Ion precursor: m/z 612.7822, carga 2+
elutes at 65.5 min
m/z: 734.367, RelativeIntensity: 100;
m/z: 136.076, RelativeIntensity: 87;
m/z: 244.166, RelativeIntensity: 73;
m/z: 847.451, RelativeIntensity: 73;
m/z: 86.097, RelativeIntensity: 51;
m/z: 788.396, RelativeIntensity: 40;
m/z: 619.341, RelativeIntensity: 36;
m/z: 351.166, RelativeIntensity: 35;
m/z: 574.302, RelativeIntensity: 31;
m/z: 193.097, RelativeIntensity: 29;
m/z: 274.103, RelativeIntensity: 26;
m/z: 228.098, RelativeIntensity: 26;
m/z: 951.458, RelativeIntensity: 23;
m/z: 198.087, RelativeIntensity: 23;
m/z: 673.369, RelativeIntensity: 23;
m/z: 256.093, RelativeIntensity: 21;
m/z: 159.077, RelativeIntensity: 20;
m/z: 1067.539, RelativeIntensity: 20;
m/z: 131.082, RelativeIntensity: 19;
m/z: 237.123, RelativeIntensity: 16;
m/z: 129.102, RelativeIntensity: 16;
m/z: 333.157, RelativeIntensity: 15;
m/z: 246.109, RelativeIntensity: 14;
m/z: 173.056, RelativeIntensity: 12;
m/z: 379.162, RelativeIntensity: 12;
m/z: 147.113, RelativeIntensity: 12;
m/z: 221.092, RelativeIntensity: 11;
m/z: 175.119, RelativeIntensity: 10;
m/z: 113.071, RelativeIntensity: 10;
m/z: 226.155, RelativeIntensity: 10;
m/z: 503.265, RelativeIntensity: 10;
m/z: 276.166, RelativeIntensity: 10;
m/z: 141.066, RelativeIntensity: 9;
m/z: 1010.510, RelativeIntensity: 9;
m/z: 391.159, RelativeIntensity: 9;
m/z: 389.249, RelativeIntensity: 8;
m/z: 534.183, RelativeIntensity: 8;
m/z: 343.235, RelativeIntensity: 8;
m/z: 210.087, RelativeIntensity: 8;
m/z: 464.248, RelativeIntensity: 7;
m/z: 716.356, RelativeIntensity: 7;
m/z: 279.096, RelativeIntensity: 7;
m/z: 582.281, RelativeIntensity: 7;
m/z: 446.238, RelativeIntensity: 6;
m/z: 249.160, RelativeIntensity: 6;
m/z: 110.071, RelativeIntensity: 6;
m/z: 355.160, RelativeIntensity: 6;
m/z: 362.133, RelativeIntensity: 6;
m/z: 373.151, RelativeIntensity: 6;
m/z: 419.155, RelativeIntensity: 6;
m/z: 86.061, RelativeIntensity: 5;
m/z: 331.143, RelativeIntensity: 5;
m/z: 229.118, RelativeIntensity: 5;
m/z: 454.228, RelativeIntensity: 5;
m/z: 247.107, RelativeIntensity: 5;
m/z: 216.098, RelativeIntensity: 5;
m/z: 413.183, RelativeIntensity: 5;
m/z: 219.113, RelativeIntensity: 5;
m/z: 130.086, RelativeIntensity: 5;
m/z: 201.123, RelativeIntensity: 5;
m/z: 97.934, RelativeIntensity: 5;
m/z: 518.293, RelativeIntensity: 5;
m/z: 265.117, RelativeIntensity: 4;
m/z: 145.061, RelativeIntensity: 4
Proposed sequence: DGTYDVAC[Carbamidomethyl]VPK
Conf.: 99%
Alternative assignments: none close
Modified residues: carbamidomethylation on C8
Elemental formula: C52H81N13O19S
Mass error: +0.5 ppm
Matched intensity: 39%
Protein: Calponin-homology (CH) domain-containing protein (NEMVEDRAFT_v1g239614, A7RNL3)
Species: Nematostella vectensis
Order not shown by the fragments: D1-G2
Explained peaks: 136.076 = immonium Y, 244.166 = y2, 788.396 = y7, 574.302 = y5, 274.103 = b3, 951.458 = y8, 673.369 = y6, 256.093 = b3-H2O, 129.102 = y1-H2O, 246.109 = a3, 173.056 = b2, 147.113 = y1, 226.155 = y2-H2O, 503.265 = y4, 534.183 = b5-H2O, 343.235 = y3, 419.155 = b4-H2O, 331.143 = int VAC[Carbamidomethyl], 130.086 = y1-NH3, 145.061 = a2

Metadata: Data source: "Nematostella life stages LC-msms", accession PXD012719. Origin (species): Nematostella vectensis. Proteins were digested with trypsin. Instrument used: Q Exactive. Fragmentation used: HCD.